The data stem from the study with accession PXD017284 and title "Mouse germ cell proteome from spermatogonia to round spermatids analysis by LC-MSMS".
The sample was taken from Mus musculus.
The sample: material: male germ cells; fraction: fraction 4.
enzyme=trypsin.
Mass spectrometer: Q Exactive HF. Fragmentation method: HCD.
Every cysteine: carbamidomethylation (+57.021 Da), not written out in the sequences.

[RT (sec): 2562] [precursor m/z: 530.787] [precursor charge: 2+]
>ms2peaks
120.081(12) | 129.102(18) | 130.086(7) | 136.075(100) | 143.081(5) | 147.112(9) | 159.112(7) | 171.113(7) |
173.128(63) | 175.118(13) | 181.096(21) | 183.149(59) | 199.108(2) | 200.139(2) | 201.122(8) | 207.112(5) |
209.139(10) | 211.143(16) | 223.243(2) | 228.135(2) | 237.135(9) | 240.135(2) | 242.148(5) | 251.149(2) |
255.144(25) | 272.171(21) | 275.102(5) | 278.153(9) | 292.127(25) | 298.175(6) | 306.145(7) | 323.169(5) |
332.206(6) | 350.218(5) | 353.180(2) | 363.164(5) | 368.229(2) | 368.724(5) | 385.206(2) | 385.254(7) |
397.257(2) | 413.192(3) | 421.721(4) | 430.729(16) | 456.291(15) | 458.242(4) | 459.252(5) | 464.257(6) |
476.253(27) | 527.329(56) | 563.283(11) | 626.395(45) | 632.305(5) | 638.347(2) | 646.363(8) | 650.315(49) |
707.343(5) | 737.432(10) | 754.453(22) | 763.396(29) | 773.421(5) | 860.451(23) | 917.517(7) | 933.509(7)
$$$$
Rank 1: SLPLSSPTMK [99%]
Molecular formula: C46H81N11O15S; Calculated mass: 1059.5634 Da; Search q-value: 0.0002; Neutral mass: 1059.559 Da; Order not fixed by the main ion series: S1-L2, P7-T8
Peak annotations:
129.102: y1-H2O
130.086: y1-NH3
147.112: y1
173.128: a2
201.122: b2
278.153: y2
298.175: b3
385.206: internal-PLSS
421.721: y8-H2O++
430.729: y8++
458.242: y4-H2O
476.253: y4
563.283: y5
632.305: y6-H2O
650.315: y6
763.396: y7
860.451: y8
Probable second peptide in the scan: AAYQVAALPR (2+, m/z 530.30): b2 143.081, y1 175.118, y2 272.171, b3 306.145, y3 385.254, y4 456.291, y5 527.329, y6 626.395, y7 754.453, y8 917.517